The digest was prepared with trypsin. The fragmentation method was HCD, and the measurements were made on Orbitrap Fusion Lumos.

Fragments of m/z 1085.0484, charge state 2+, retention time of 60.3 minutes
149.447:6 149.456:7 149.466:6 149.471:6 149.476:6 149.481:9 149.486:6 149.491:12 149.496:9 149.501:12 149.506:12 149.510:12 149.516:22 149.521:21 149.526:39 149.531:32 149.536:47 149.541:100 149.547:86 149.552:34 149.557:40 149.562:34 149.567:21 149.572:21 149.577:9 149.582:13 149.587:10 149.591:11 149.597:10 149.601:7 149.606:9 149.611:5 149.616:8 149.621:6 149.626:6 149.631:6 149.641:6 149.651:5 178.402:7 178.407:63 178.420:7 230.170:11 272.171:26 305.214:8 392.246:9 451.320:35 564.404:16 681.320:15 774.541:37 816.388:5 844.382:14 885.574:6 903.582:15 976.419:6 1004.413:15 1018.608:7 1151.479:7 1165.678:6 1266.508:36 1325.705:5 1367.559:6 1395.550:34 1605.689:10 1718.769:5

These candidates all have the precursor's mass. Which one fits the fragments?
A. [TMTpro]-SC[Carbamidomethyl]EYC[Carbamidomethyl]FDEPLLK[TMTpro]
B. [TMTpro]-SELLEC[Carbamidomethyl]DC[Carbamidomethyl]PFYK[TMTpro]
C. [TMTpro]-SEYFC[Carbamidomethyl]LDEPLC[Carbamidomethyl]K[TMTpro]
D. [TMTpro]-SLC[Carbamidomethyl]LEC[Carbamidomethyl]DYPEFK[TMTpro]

A, peptide [TMTpro]-SC[Carbamidomethyl]EYC[Carbamidomethyl]FDEPLLK[TMTpro]. The b and y ion matches total 16 for A, 3 for B, 3 for C and 3 for D.

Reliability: 99%
Ion assignments: intact tag at 305.214; b(1) at 392.246; y(1) at 451.320; y(2) at 564.404; b(3) at 681.320; y(4) at 774.541; a(4) at 816.388; b(4) at 844.382; y(5)-H2O at 885.574; y(5) at 903.582; a(5) at 976.419; b(5) at 1004.413; y(6) at 1018.608; b(6) at 1151.479; y(7) at 1165.678; b(7) at 1266.508; y(8) at 1325.705; a(8) at 1367.559; b(8) at 1395.550; b(10) at 1605.689; b(11) at 1718.769